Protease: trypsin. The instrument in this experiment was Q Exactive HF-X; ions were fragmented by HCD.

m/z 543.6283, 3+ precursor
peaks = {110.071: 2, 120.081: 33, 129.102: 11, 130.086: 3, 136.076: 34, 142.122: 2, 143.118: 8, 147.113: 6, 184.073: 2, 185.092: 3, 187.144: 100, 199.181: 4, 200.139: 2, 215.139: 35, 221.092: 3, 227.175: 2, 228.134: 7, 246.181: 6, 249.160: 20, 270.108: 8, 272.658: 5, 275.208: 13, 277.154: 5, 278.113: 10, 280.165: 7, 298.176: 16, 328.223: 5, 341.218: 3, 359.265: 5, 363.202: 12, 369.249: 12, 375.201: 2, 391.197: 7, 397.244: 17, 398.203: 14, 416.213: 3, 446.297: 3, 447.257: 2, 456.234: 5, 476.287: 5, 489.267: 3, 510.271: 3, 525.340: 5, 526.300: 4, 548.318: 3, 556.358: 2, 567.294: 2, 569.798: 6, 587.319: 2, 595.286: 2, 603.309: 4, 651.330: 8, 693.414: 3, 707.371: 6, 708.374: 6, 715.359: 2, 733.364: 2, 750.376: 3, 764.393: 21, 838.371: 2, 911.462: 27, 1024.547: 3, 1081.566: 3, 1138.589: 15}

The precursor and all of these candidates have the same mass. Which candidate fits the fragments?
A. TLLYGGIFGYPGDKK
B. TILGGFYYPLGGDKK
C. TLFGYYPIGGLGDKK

(A)
In terms of matched b and y ions, the counts are 15 for A, 6 for B and 4 for C.

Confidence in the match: secure, 99%
Fragment matches:
immonium F	120.081
y(1)-18	129.102
y(1)-17	130.086
immonium Y	136.076
y(1)	147.113
a(2)	187.144
int. LL-28	199.181
b(2)	215.139
int. YG	221.092
int. LL	227.175
int. GGI	228.134
int. LY-28	249.160
int. PGD	270.108
y(5)(2+)	272.658
y(2)	275.208
int. LY	277.154
int. YGG	278.113
b(3)	328.223
int. GGIF	375.201
int. LYGG	391.197
int. PGDK	398.203
y(4)	447.257
y(8)(2+)	456.234
y(5)-18	526.300
y(11)(2+)	569.798
b(6)-18	587.319
y(12)(2+)	651.330
y(6)	707.371
y(7)	764.393
y(8)	911.462
y(9)	1024.547
y(10)	1081.566
y(11)	1138.589